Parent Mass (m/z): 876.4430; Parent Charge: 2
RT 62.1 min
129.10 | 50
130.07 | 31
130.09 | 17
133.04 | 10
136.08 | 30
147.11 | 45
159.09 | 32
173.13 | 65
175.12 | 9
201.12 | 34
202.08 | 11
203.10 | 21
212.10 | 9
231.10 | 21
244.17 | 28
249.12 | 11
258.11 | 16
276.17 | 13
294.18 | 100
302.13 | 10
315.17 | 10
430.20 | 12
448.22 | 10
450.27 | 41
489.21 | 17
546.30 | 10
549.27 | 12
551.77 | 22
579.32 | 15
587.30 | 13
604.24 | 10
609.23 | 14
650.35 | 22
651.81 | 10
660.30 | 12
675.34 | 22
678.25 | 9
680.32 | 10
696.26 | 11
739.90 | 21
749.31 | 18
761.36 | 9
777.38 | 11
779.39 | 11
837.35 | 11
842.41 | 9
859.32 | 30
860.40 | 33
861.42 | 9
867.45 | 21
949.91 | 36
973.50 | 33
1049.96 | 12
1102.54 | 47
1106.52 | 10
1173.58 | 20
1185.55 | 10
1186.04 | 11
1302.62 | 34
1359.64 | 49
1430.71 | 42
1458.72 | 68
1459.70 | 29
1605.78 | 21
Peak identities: 147.11: y1, 294.18: y2, 450.27: y4, 579.32: y5, 650.35: y6, 779.39: y7, 739.90: y13^2, 660.30: b6, 973.50: b9, 1102.54: b10, 551.77: b10^2, 1173.58: b11, 587.30: b11^2, 1302.62: b12, 651.81: b12^2, 1359.64: b13, 680.32: b13^2, 1458.72: b14, 1605.78: b15, 129.10: y1-H2O, 130.09: y1-NH3, 276.17: y2-H2O, 1430.71: a14, 867.45: prec-H2O^2, 173.13: int(TV-CO), 201.12: int(TV), 258.11: int(AEG)
Top candidate: ASN[Deamidated]RTETVLEAEGVFK (prob. 98%)
Elemental formula: C75H122N20O28
Share of listed intensity explained: 59%
Precursor neutral mass: 1750.871 Da
Order taken from the database: A1-N3, R4-E6, T7-L9

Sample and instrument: Origin (species): Cricetulus griseus. Experimental condition: strain: CHO cells; material: cells; extract: cell surface capture N-glycopeptides (biotin hydrazide, streptavidin, PNGaseF release). Digestion of the proteins employed trypsin. Tandem mass spectra were obtained on Q Exactive HF-X.